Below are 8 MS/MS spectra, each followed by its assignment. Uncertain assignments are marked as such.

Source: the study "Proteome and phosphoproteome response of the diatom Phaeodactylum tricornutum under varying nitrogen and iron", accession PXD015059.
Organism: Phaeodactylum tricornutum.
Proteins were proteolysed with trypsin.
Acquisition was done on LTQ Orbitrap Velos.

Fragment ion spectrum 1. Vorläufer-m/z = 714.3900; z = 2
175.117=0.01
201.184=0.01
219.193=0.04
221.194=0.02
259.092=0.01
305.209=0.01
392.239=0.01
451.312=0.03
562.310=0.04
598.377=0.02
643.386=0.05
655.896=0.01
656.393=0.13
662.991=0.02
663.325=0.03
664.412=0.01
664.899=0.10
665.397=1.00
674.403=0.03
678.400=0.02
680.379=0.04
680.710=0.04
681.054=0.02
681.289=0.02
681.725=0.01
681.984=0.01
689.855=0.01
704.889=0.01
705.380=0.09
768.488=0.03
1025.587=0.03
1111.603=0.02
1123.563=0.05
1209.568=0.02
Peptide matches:
1. (+304.21)-STS(+79.97)GLFK(+304.21) [0.60]
2. (+304.21)-ST(+79.97)SGLFK(+304.21) [0.25]
3. (+304.21)-S(+79.97)TSGLFK(+304.21) [0.10]
The doubt is over which residue is modified.
From protein: WW domain-containing protein (PHATRDRAFT_47710, B7G4M2)
Peak assignments (first sequence):
175.117=0.01 (?)
201.184=0.01 (?)
219.193=0.04 (?)
221.194=0.02 (?)
259.092=0.01 (?)
305.209=0.01 (?)
392.239=0.01 (b1)
451.312=0.03 (y1)
562.310=0.04 (b3-H3PO4)
598.377=0.02 (y2)
643.386=0.05 (?)
655.896=0.01 (?)
656.393=0.13 (?)
662.991=0.02 (?)
663.325=0.03 (?)
664.412=0.01 (?)
664.899=0.10 (?)
665.397=1.00 (parent-H3PO4++)
674.403=0.03 (?)
678.400=0.02 (?)
680.379=0.04 (?)
680.710=0.04 (?)
681.054=0.02 (?)
681.289=0.02 (?)
681.725=0.01 (?)
681.984=0.01 (?)
689.855=0.01 (?)
704.889=0.01 (?)
705.380=0.09 (parent-H2O++)
768.488=0.03 (y4)
1025.587=0.03 (?)
1111.603=0.02 (?)
1123.563=0.05 (?)
1209.568=0.02 (?)

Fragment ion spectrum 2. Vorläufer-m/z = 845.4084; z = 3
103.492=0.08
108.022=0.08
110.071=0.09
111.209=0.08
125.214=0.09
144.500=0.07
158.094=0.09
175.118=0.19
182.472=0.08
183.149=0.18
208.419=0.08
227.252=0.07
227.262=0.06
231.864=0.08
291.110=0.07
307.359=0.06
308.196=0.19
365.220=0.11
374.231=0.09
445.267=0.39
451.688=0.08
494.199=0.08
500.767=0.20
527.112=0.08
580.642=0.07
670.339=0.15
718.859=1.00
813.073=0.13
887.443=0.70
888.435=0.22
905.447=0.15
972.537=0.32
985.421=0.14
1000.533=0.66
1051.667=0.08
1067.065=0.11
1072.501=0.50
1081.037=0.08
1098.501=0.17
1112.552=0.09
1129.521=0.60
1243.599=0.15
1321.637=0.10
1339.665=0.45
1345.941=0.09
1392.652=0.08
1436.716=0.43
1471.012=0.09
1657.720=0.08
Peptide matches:
1. (+304.21)-S(+79.97)APSSGNLPPLGPSYSNYSVR [0.85]
Elemental formula: C101[13C]7H169N29[15N]O38P; Theoretical neutral mass: 2533.2157 Da; Backbone bonds with an ion: 7 of 20; From protein: Uncharacterized protein (PTTT1_LOCUS9368, A0A8J9X410)
Peak assignments:
103.492=0.08 (?)
108.022=0.08 (?)
110.071=0.09 (?)
111.209=0.08 (?)
125.214=0.09 (?)
144.500=0.07 (?)
158.094=0.09 (y1-NH3)
175.118=0.19 (y1)
182.472=0.08 (?)
183.149=0.18 (?)
208.419=0.08 (?)
227.252=0.07 (?)
227.262=0.06 (?)
231.864=0.08 (?)
291.110=0.07 (?)
307.359=0.06 (?)
308.196=0.19 (LPP internal)
365.220=0.11 (?)
374.231=0.09 (?)
445.267=0.39 (b2-H3PO4)
451.688=0.08 (?)
494.199=0.08 (?)
500.767=0.20 (?)
527.112=0.08 (?)
580.642=0.07 (?)
670.339=0.15 (y12++)
718.859=1.00 (y13++)
813.073=0.13 (?)
887.443=0.70 (b7-H3PO4)
888.435=0.22 (y7)
905.447=0.15 (?)
972.537=0.32 (?)
985.421=0.14 (b7)
1000.533=0.66 (b8-H3PO4)
1051.667=0.08 (?)
1067.065=0.11 (?)
1072.501=0.50 (y9)
1081.037=0.08 (?)
1098.501=0.17 (b8)
1112.552=0.09 (?)
1129.521=0.60 (y10)
1243.599=0.15 (?)
1321.637=0.10 (y12-H2O)
1339.665=0.45 (y12)
1345.941=0.09 (?)
1392.652=0.08 (?)
1436.716=0.43 (y13)
1471.012=0.09 (?)
1657.720=0.08 (?)

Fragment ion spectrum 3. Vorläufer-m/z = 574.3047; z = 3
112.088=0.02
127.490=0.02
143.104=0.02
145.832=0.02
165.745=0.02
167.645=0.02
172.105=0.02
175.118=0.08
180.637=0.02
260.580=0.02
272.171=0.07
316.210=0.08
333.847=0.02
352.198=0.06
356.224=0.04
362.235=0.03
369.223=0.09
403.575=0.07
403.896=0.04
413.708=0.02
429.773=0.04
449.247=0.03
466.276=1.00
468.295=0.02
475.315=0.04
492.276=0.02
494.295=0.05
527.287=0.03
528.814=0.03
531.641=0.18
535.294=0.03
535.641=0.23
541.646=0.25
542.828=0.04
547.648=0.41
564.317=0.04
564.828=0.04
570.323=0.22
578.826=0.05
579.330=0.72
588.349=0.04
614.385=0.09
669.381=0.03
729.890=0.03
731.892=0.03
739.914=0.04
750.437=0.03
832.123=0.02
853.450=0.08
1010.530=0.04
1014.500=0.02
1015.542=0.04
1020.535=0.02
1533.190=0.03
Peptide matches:
1. (+304.21)-GLRPASTST(+79.97)PPPR [0.70]
2. (+304.21)-GLRPASTS(+79.97)TPPPR [0.25]
The doubt is over which residue is modified.
From protein: Uncharacterized protein (PHATRDRAFT_43146, B7FQS7)
Peak assignments (first sequence):
112.088=0.02 (imm. R-NH3)
127.490=0.02 (?)
143.104=0.02 (?)
145.832=0.02 (?)
165.745=0.02 (?)
167.645=0.02 (?)
172.105=0.02 (?)
175.118=0.08 (y1)
180.637=0.02 (?)
260.580=0.02 (?)
272.171=0.07 (y2)
316.210=0.08 (b3++)
333.847=0.02 (?)
352.198=0.06 (y3-NH3)
356.224=0.04 (b4-NH3++)
362.235=0.03 (b1)
369.223=0.09 (y3)
403.575=0.07 (?)
403.896=0.04 (?)
413.708=0.02 (?)
429.773=0.04 (?)
449.247=0.03 (y4-NH3)
466.276=1.00 (y4)
468.295=0.02 (?)
475.315=0.04 (b2)
492.276=0.02 (?)
494.295=0.05 (b7++)
527.287=0.03 (?)
528.814=0.03 (b8-H2O++)
531.641=0.18 (?)
535.294=0.03 (?)
535.641=0.23 (?)
541.646=0.25 (parent-H3PO4+++)
542.828=0.04 (?)
547.648=0.41 (?)
564.317=0.04 (?)
564.828=0.04 (?)
570.323=0.22 (?)
578.826=0.05 (?)
579.330=0.72 (b9-H3PO4++)
588.349=0.04 (?)
614.385=0.09 (b3-NH3)
669.381=0.03 (?)
729.890=0.03 (?)
731.892=0.03 (?)
739.914=0.04 (?)
750.437=0.03 (?)
832.123=0.02 (?)
853.450=0.08 (?)
1010.530=0.04 (?)
1014.500=0.02 (?)
1015.542=0.04 (?)
1020.535=0.02 (?)
1533.190=0.03 (?)

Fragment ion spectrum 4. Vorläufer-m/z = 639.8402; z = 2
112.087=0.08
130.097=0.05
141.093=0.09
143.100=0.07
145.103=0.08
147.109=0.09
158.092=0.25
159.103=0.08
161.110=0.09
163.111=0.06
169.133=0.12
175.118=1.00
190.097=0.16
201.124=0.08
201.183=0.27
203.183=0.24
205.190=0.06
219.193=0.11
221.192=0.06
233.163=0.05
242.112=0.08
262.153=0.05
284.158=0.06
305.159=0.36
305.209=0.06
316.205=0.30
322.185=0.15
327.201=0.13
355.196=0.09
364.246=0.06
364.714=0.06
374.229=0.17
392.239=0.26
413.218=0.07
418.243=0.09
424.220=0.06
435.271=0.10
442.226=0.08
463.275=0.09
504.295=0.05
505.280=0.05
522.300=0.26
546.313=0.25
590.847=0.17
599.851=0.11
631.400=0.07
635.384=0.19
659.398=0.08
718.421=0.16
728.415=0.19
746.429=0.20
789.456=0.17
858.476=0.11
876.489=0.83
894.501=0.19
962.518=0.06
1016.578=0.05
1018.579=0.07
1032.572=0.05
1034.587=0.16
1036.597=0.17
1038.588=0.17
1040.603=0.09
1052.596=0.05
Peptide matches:
1. (+304.21)-SAT(+79.97)ISLFR [0.98]
Elemental formula: C47[13C]7H92N14[15N]O18P; Theoretical neutral mass: 1277.6688 Da; Backbone bonds with an ion: 7 of 7; From protein: Uncharacterized protein (PHATRDRAFT_44924, B7FW47)
Peak assignments:
112.087=0.08 (imm. R-NH3)
130.097=0.05 (?)
141.093=0.09 (?)
143.100=0.07 (?)
145.103=0.08 (?)
147.109=0.09 (?)
158.092=0.25 (y1-NH3)
159.103=0.08 (?)
161.110=0.09 (?)
163.111=0.06 (?)
169.133=0.12 (?)
175.118=1.00 (y1)
190.097=0.16 (?)
201.124=0.08 (IS internal)
201.183=0.27 (?)
203.183=0.24 (?)
205.190=0.06 (?)
219.193=0.11 (?)
221.192=0.06 (?)
233.163=0.05 (?)
242.112=0.08 (?)
262.153=0.05 (?)
284.158=0.06 (?)
305.159=0.36 (y2-NH3)
305.209=0.06 (cleaved tag)
316.205=0.30 (?)
322.185=0.15 (y2)
327.201=0.13 (?)
355.196=0.09 (?)
364.246=0.06 (a1)
364.714=0.06 (?)
374.229=0.17 (?)
392.239=0.26 (b1)
413.218=0.07 (?)
418.243=0.09 (y3-NH3)
424.220=0.06 (?)
435.271=0.10 (y3)
442.226=0.08 (?)
463.275=0.09 (b2)
504.295=0.05 (y4-H2O)
505.280=0.05 (?)
522.300=0.26 (y4)
546.313=0.25 (b3-H3PO4)
590.847=0.17 (parent-H3PO4++)
599.851=0.11 (?)
631.400=0.07 (?)
635.384=0.19 (y5)
659.398=0.08 (b4-H3PO4)
718.421=0.16 (y6-H3PO4)
728.415=0.19 (?)
746.429=0.20 (b5-H3PO4)
789.456=0.17 (y7-H3PO4)
858.476=0.11 (?)
876.489=0.83 (?)
894.501=0.19 (?)
962.518=0.06 (?)
1016.578=0.05 (?)
1018.579=0.07 (?)
1032.572=0.05 (?)
1034.587=0.16 (?)
1036.597=0.17 (?)
1038.588=0.17 (?)
1040.603=0.09 (?)
1052.596=0.05 (?)

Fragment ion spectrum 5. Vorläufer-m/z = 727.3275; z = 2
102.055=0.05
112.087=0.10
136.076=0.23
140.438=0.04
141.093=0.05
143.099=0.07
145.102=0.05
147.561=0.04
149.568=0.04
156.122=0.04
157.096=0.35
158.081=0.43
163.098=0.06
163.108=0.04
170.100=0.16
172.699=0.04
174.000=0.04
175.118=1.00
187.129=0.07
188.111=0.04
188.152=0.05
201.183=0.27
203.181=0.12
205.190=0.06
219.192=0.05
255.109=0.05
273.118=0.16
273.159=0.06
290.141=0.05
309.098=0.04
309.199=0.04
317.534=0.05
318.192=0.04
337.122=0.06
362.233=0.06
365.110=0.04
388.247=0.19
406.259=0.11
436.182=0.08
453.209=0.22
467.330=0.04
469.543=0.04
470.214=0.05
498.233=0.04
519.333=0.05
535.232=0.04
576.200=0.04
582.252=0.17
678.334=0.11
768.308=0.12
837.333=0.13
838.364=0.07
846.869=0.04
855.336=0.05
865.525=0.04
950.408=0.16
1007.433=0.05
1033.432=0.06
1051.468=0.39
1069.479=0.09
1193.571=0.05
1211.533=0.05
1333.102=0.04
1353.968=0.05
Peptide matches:
1. (+304.21)-TLS(+79.97)GEEYDR [0.98]
Elemental formula: C51[13C]7H93N15[15N]O25P; Theoretical neutral mass: 1452.6441 Da; Backbone bonds with an ion: 6 of 8; From protein: Uncharacterized protein (PTTT1_LOCUS36256, A0A8J9T8I1)
Peak assignments:
102.055=0.05 (imm. E)
112.087=0.10 (imm. R-NH3)
136.076=0.23 (imm. Y)
140.438=0.04 (?)
141.093=0.05 (?)
143.099=0.07 (?)
145.102=0.05 (?)
147.561=0.04 (?)
149.568=0.04 (?)
156.122=0.04 (?)
157.096=0.35 (?)
158.081=0.43 (?)
163.098=0.06 (?)
163.108=0.04 (?)
170.100=0.16 (?)
172.699=0.04 (?)
174.000=0.04 (?)
175.118=1.00 (y1)
187.129=0.07 (?)
188.111=0.04 (?)
188.152=0.05 (?)
201.183=0.27 (?)
203.181=0.12 (?)
205.190=0.06 (?)
219.192=0.05 (?)
255.109=0.05 (?)
273.118=0.16 (y2-NH3)
273.159=0.06 (?)
290.141=0.05 (y2)
309.098=0.04 (?)
309.199=0.04 (?)
317.534=0.05 (?)
318.192=0.04 (?)
337.122=0.06 (?)
362.233=0.06 (?)
365.110=0.04 (?)
388.247=0.19 (?)
406.259=0.11 (b1)
436.182=0.08 (y3-NH3)
453.209=0.22 (y3)
467.330=0.04 (?)
469.543=0.04 (?)
470.214=0.05 (?)
498.233=0.04 (?)
519.333=0.05 (?)
535.232=0.04 (?)
576.200=0.04 (?)
582.252=0.17 (y4)
678.334=0.11 (parent-H3PO4++)
768.308=0.12 (y6)
837.333=0.13 (y7-H3PO4)
838.364=0.07 (?)
846.869=0.04 (?)
855.336=0.05 (?)
865.525=0.04 (?)
950.408=0.16 (y8-H3PO4)
1007.433=0.05 (?)
1033.432=0.06 (?)
1051.468=0.39 (?)
1069.479=0.09 (?)
1193.571=0.05 (?)
1211.533=0.05 (?)
1333.102=0.04 (?)
1353.968=0.05 (?)

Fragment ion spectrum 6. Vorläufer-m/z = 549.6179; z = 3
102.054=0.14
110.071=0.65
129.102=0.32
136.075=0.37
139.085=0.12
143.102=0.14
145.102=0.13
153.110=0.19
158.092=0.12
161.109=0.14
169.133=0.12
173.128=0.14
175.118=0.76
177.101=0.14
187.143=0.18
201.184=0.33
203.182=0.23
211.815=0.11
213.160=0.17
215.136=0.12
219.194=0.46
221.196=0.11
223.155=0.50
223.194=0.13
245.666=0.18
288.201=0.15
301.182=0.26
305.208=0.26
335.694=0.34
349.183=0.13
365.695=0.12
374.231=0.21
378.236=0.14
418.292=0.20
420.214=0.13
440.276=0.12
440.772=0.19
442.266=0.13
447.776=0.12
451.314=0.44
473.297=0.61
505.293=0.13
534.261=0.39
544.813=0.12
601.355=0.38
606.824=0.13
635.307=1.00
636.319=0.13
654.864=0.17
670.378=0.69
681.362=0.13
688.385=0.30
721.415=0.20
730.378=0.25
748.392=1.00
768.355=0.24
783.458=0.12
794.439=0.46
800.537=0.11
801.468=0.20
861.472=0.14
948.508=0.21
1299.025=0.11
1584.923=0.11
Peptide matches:
1. (+304.21)-S(+79.97)VQSILTNASSR [0.99]
Elemental formula: C58[13C]7H116N20[15N]O26P; Theoretical neutral mass: 1645.8343 Da; Backbone bonds with an ion: 8 of 11; From protein: Serine/threonine-protein kinase RIO1 (PHATRDRAFT_50135, B7GD28)
Peak assignments:
102.054=0.14 (?)
110.071=0.65 (?)
129.102=0.32 (?)
136.075=0.37 (?)
139.085=0.12 (?)
143.102=0.14 (?)
145.102=0.13 (?)
153.110=0.19 (?)
158.092=0.12 (y1-NH3)
161.109=0.14 (?)
169.133=0.12 (?)
173.128=0.14 (?)
175.118=0.76 (y1)
177.101=0.14 (?)
187.143=0.18 (?)
201.184=0.33 (?)
203.182=0.23 (?)
211.815=0.11 (?)
213.160=0.17 (?)
215.136=0.12 (?)
219.194=0.46 (?)
221.196=0.11 (?)
223.155=0.50 (?)
223.194=0.13 (?)
245.666=0.18 (?)
288.201=0.15 (?)
301.182=0.26 (?)
305.208=0.26 (?)
335.694=0.34 (?)
349.183=0.13 (y3)
365.695=0.12 (y7-H2O++)
374.231=0.21 (?)
378.236=0.14 (?)
418.292=0.20 (?)
420.214=0.13 (y4)
440.276=0.12 (?)
440.772=0.19 (?)
442.266=0.13 (QSIL internal)
447.776=0.12 (?)
451.314=0.44 (?)
473.297=0.61 (b2-H3PO4)
505.293=0.13 (?)
534.261=0.39 (y5)
544.813=0.12 (?)
601.355=0.38 (b3-H3PO4)
606.824=0.13 (?)
635.307=1.00 (y6)
636.319=0.13 (?)
654.864=0.17 (?)
670.378=0.69 (?)
681.362=0.13 (?)
688.385=0.30 (b4-H3PO4)
721.415=0.20 (?)
730.378=0.25 (y7-H2O)
748.392=1.00 (y7)
768.355=0.24 (b4-H2O)
783.458=0.12 (?)
794.439=0.46 (?)
800.537=0.11 (?)
801.468=0.20 (b5-H3PO4)
861.472=0.14 (y8)
948.508=0.21 (y9)
1299.025=0.11 (?)
1584.923=0.11 (?)

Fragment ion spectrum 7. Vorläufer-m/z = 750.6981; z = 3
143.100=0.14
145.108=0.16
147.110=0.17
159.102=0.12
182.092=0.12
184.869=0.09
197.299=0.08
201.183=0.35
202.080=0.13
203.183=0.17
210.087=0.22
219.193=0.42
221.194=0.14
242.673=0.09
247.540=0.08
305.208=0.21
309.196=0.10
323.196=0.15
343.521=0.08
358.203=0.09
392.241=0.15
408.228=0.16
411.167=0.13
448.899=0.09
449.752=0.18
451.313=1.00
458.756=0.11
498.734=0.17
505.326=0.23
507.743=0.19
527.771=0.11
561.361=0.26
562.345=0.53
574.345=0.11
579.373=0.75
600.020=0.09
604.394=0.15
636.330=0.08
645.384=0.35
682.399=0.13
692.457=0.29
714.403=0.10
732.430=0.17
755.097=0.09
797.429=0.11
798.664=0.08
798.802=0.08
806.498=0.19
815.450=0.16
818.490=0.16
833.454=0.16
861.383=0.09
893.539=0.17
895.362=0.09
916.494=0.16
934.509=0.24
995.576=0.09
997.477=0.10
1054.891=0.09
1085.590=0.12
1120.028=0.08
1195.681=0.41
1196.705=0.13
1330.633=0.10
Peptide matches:
1. (+304.21)-SIS(+79.97)ASTTSS(+79.97)ASNIQK(+304.21) [0.35]
2. (+304.21)-SIS(+79.97)ASTTS(+79.97)SASNIQK(+304.21) [0.30]
3. (+304.21)-SIS(+79.97)ASTT(+79.97)SSASNIQK(+304.21) [0.05]
The doubt is over which residue is modified.
Peak assignments (first sequence):
143.100=0.14 (?)
145.108=0.16 (?)
147.110=0.17 (?)
159.102=0.12 (?)
182.092=0.12 (?)
184.869=0.09 (?)
197.299=0.08 (?)
201.183=0.35 (?)
202.080=0.13 (?)
203.183=0.17 (?)
210.087=0.22 (?)
219.193=0.42 (?)
221.194=0.14 (?)
242.673=0.09 (?)
247.540=0.08 (?)
305.208=0.21 (cleaved tag)
309.196=0.10 (?)
323.196=0.15 (?)
343.521=0.08 (?)
358.203=0.09 (?)
392.241=0.15 (b1)
408.228=0.16 (?)
411.167=0.13 (?)
448.899=0.09 (?)
449.752=0.18 (?)
451.313=1.00 (y1)
458.756=0.11 (?)
498.734=0.17 (?)
505.326=0.23 (b2)
507.743=0.19 (?)
527.771=0.11 (?)
561.361=0.26 (y2-H2O)
562.345=0.53 (y2-NH3)
574.345=0.11 (b3-H3PO4)
579.373=0.75 (y2)
600.020=0.09 (?)
604.394=0.15 (?)
636.330=0.08 (?)
645.384=0.35 (b4-H3PO4)
682.399=0.13 (?)
692.457=0.29 (y3)
714.403=0.10 (?)
732.430=0.17 (?)
755.097=0.09 (?)
797.429=0.11 (?)
798.664=0.08 (?)
798.802=0.08 (?)
806.498=0.19 (y4)
815.450=0.16 (?)
818.490=0.16 (?)
833.454=0.16 (b6-H3PO4)
861.383=0.09 (?)
893.539=0.17 (?)
895.362=0.09 (?)
916.494=0.16 (?)
934.509=0.24 (b7-H3PO4)
995.576=0.09 (?)
997.477=0.10 (?)
1054.891=0.09 (?)
1085.590=0.12 (?)
1120.028=0.08 (?)
1195.681=0.41 (?)
1196.705=0.13 (?)
1330.633=0.10 (?)

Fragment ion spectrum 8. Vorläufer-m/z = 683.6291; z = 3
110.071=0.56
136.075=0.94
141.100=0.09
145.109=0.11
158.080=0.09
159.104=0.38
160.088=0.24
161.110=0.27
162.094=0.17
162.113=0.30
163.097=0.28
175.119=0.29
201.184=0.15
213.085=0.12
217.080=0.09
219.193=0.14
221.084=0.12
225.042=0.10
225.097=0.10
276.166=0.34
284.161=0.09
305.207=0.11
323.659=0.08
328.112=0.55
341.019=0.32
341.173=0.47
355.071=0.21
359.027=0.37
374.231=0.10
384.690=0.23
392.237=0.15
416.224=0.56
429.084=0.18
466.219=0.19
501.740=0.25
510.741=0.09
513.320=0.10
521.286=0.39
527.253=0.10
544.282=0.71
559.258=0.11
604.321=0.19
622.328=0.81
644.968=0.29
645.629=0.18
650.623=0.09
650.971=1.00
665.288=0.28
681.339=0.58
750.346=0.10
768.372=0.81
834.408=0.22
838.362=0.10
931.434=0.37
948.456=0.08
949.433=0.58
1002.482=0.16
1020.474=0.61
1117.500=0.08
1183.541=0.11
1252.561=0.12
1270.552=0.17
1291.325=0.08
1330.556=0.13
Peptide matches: unassigned